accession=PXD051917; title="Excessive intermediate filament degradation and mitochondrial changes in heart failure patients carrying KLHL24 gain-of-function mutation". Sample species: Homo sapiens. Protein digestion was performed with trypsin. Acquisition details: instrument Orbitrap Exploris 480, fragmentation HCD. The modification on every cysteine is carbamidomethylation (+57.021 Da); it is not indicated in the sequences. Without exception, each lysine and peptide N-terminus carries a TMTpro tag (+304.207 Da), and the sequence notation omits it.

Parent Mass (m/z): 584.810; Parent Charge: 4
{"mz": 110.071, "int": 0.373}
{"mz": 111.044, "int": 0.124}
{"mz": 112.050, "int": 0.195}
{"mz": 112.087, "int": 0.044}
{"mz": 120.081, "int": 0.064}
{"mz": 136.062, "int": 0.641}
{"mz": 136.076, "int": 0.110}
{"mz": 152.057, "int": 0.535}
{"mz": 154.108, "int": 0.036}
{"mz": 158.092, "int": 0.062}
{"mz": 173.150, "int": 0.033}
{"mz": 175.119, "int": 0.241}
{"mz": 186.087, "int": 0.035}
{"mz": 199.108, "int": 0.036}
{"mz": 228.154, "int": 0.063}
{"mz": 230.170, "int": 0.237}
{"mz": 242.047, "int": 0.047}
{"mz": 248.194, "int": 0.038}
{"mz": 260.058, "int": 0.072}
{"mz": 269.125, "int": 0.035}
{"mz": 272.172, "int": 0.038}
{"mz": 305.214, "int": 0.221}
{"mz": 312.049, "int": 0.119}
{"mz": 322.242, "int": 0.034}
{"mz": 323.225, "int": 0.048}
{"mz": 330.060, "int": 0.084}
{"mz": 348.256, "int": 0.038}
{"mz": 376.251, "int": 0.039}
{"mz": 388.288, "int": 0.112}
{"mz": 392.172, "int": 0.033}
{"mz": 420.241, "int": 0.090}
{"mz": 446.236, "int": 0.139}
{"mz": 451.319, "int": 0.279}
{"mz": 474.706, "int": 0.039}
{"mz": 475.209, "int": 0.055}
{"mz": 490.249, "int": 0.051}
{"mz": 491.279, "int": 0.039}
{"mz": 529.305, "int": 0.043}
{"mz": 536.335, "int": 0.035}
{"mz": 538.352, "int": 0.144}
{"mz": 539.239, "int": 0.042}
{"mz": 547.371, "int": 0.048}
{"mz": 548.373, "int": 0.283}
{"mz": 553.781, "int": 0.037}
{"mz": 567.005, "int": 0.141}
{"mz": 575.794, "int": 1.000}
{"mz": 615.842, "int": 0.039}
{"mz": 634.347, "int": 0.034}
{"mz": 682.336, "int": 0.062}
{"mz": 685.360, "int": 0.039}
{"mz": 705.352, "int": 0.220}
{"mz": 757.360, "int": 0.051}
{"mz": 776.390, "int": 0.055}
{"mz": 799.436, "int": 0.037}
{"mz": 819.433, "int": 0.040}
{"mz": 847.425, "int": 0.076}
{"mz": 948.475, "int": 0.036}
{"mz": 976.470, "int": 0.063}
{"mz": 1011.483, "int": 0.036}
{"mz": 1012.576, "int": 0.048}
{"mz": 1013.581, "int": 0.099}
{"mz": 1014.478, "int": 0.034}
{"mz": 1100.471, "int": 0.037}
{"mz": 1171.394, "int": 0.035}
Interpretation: DFDSSEDEKHSK
Assignment confidence: 90%
Formula: C82[13C]21H161N19[15N]6O35 | Calculated mass: 2335.2114 Da | Explained intensity: 18% | Backbone bonds with an ion: 5 of 11 | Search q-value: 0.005 | Taxon: Homo sapiens | Observed mass: 2335.211 Da
Matched peaks:
{"mz": 110.071, "int": 0.373} (imm H)
{"mz": 111.044, "int": 0.124} (unknown)
{"mz": 112.050, "int": 0.195} (unknown)
{"mz": 112.087, "int": 0.044} (unknown)
{"mz": 120.081, "int": 0.064} (imm F)
{"mz": 136.062, "int": 0.641} (unknown)
{"mz": 136.076, "int": 0.110} (unknown)
{"mz": 152.057, "int": 0.535} (unknown)
{"mz": 154.108, "int": 0.036} (unknown)
{"mz": 158.092, "int": 0.062} (unknown)
{"mz": 173.150, "int": 0.033} (unknown)
{"mz": 175.119, "int": 0.241} (unknown)
{"mz": 186.087, "int": 0.035} (unknown)
{"mz": 199.108, "int": 0.036} (unknown)
{"mz": 228.154, "int": 0.063} (unknown)
{"mz": 230.170, "int": 0.237} (unknown)
{"mz": 242.047, "int": 0.047} (unknown)
{"mz": 248.194, "int": 0.038} (unknown)
{"mz": 260.058, "int": 0.072} (unknown)
{"mz": 269.125, "int": 0.035} (unknown)
{"mz": 272.172, "int": 0.038} (unknown)
{"mz": 305.214, "int": 0.221} (tag ion)
{"mz": 312.049, "int": 0.119} (unknown)
{"mz": 322.242, "int": 0.034} (unknown)
{"mz": 323.225, "int": 0.048} (unknown)
{"mz": 330.060, "int": 0.084} (unknown)
{"mz": 348.256, "int": 0.038} (unknown)
{"mz": 376.251, "int": 0.039} (unknown)
{"mz": 388.288, "int": 0.112} (unknown)
{"mz": 392.172, "int": 0.033} (unknown)
{"mz": 420.241, "int": 0.090} (b1)
{"mz": 446.236, "int": 0.139} (unknown)
{"mz": 451.319, "int": 0.279} (y1)
{"mz": 474.706, "int": 0.039} (unknown)
{"mz": 475.209, "int": 0.055} (unknown)
{"mz": 490.249, "int": 0.051} (unknown)
{"mz": 491.279, "int": 0.039} (unknown)
{"mz": 529.305, "int": 0.043} (unknown)
{"mz": 536.335, "int": 0.035} (unknown)
{"mz": 538.352, "int": 0.144} (y2)
{"mz": 539.239, "int": 0.042} (unknown)
{"mz": 547.371, "int": 0.048} (unknown)
{"mz": 548.373, "int": 0.283} (unknown)
{"mz": 553.781, "int": 0.037} (unknown)
{"mz": 567.005, "int": 0.141} (unknown)
{"mz": 575.794, "int": 1.000} (unknown)
{"mz": 615.842, "int": 0.039} (unknown)
{"mz": 634.347, "int": 0.034} (unknown)
{"mz": 682.336, "int": 0.062} (b3)
{"mz": 685.360, "int": 0.039} (unknown)
{"mz": 705.352, "int": 0.220} (unknown)
{"mz": 757.360, "int": 0.051} (unknown)
{"mz": 776.390, "int": 0.055} (unknown)
{"mz": 799.436, "int": 0.037} (unknown)
{"mz": 819.433, "int": 0.040} (y9-NH3++)
{"mz": 847.425, "int": 0.076} (unknown)
{"mz": 948.475, "int": 0.036} (unknown)
{"mz": 976.470, "int": 0.063} (unknown)
{"mz": 1011.483, "int": 0.036} (unknown)
{"mz": 1012.576, "int": 0.048} (unknown)
{"mz": 1013.581, "int": 0.099} (unknown)
{"mz": 1014.478, "int": 0.034} (unknown)
{"mz": 1100.471, "int": 0.037} (b7)
{"mz": 1171.394, "int": 0.035} (unknown)